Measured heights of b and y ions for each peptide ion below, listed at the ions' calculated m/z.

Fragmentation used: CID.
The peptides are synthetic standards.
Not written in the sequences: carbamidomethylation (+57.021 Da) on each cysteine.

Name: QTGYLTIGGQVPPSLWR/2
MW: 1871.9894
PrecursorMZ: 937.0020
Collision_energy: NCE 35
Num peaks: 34
287.135 2 b3
361.198 22 y2
450.198 10 b4
474.282 26 y3
520.288 1 y9 2+
561.314 7 y4
563.282 14 b5
605.341 3 y11 2+
655.864 4 y12 2+
658.367 37 y5
664.330 13 b6
755.420 999 y6
777.414 33 b7
793.938 4 y14 2+
822.449 17 y15 2+
834.436 16 b8
854.488 114 y7
891.457 13 b9
982.547 28 y8
1019.516 36 b10
1039.568 70 y9
1096.590 292 y10
1118.584 296 b11
1209.674 78 y11
1215.637 19 b12
1310.722 79 y12
1312.690 10 b13
1399.722 14 b14
1423.806 27 y13
1512.806 24 b15
1586.869 3 y14
1643.890 5 y15
1698.885 15 b16
1744.938 1 y16

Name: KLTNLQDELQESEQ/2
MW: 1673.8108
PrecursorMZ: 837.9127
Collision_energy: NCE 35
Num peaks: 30
242.186 26 b2
276.119 54 y2
343.234 68 b3
363.151 165 y3
407.227 8 b7 2+
457.277 83 b4
492.194 230 y4
528.290 22 b9 2+
570.361 274 b5
592.320 23 b10 2+
620.252 450 y5
656.841 225 b11 2+
698.420 505 b6
700.357 188 b12 2+
733.336 410 y6
764.878 674 b13 2+
813.446 364 b7
862.379 154 y7
942.489 481 b8
977.406 340 y8
1055.573 999 b9
1105.464 287 y9
1183.632 977 b10
1218.548 86 y10
1312.674 947 b11
1332.591 118 y11
1399.706 469 b12
1433.639 83 y12
1528.749 633 b13
1546.723 21 y13

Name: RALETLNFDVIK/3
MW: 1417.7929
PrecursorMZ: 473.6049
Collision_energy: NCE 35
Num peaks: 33
147.113 37 y1
171.118 3 b3 2+
228.146 33 b2
235.640 5 b4 2+
260.197 46 y2
286.164 36 b5 2+
311.184 50 y5 2+
341.230 67 b3
342.706 337 b6 2+
359.265 42 y3
368.205 331 y6 2+
399.727 158 b7 2+
424.747 120 y7 2+
470.272 6 b4
473.261 1 b8 2+
474.292 8 y4
475.271 3 y8 2+
530.775 16 b9 2+
539.793 4 y9 2+
571.320 571 b5
580.309 82 b10 2+
596.335 10 y10 2+
621.361 325 y5
631.853 7 y11 2+
636.851 83 b11 2+
684.404 163 b6
735.404 999 y6
798.447 34 b7
848.488 21 y7
945.515 1 b8
949.535 6 y8
1060.542 2 b9
1159.611 10 b10

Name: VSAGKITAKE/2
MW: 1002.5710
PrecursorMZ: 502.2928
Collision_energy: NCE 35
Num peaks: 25
148.060 36 y1
187.108 163 b2
222.134 4 b5 2+
258.145 15 b3
276.155 120 y2
281.166 1 y5 2+
315.166 27 b4
329.200 6 b7 2+
345.213 15 y6 2+
347.193 92 y3
373.724 30 y7 2+
409.243 843 y8 2+
428.766 280 b9 2+
443.261 130 b5
448.240 155 y4
452.759 999 y9 2+
556.345 125 b6
561.324 203 y5
657.393 133 b7
689.419 54 y6
728.430 415 b8
746.441 248 y7
817.478 388 y8
856.525 163 b9
904.510 88 y9

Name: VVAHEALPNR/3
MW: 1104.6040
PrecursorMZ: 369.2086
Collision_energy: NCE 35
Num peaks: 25
175.119 6 y1
193.611 122 y3 2+
199.144 94 b2
204.124 1 b4 2+
250.153 12 y4 2+
268.645 8 b5 2+
270.181 2 b3
285.672 1 y5 2+
289.162 21 y2
304.164 30 b6 2+
350.193 4 y6 2+
360.706 102 b7 2+
386.215 448 y3
407.240 6 b4
409.232 8 b8 2+
418.722 13 y7 2+
454.241 999 y8 2+
499.299 19 y4
503.775 180 y9 2+
536.283 2 b5
570.336 10 y5
607.320 82 b6
699.378 15 y6
720.404 39 b7
836.437 1 y7

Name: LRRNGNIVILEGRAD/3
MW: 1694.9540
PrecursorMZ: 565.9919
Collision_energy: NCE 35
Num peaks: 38
181.095 6 y3 2+
205.082 18 y2
270.192 42 b2
274.127 4 y5 2+
299.183 19 b5 2+
356.204 95 b6 2+
361.183 16 y3
387.211 35 y7 2+
412.746 76 b7 2+
418.204 320 y4
426.294 24 b3
462.280 117 b8 2+
493.287 43 y9 2+
518.822 194 b9 2+
540.336 100 b4
547.247 999 y5
550.309 35 y10 2+
575.364 132 b10 2+
597.358 19 b5
635.841 14 y12 2+
639.886 622 b11 2+
660.331 212 y6
668.396 100 b12 2+
711.401 62 b6
713.892 35 y13 2+
746.447 16 b13 2+
773.415 343 y7
781.966 180 b14 2+
824.485 11 b7
872.484 99 y8
923.553 11 b8
985.568 29 y9
1036.637 3 b9
1099.611 4 y10
1149.721 1 b10
1156.632 8 y11
1270.675 4 y12
1335.786 1 b12

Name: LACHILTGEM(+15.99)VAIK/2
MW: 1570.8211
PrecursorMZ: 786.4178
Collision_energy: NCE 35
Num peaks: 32
260.197 39 y2
331.234 51 y3
345.159 53 b3
382.205 23 y7 2+
405.221 6 b7 2+
430.302 24 y4
482.218 168 b4
489.270 15 y9 2+
498.253 20 b9 2+
571.770 51 b10 2+
577.338 83 y5
595.302 660 b5
614.342 236 y11 2+
621.305 82 b11 2+
656.823 126 b12 2+
694.357 448 y12 2+
706.380 65 y6
708.386 336 b6
713.365 96 b13 2+
763.402 475 y7
809.434 207 b7
864.450 430 y8
866.455 44 b8
977.534 999 y9
995.498 125 b9
1090.618 283 y10
1142.533 40 b10
1227.677 138 y11
1241.602 89 b11
1312.639 162 b12
1387.707 7 y12
1425.723 167 b13

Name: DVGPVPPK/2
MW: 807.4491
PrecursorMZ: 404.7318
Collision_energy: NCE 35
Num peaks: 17
147.113 10 y1
215.103 343 b2
220.647 1 y4 2+
244.166 13 y2
269.173 23 y5 2+
272.124 52 b3
297.684 51 y6 2+
341.218 404 y3
347.218 13 y7 2+
369.177 4 b4
440.287 19 y4
468.245 335 b5
537.340 87 y5
565.298 10 b6
594.361 999 y6
662.351 12 b7
693.429 1 y7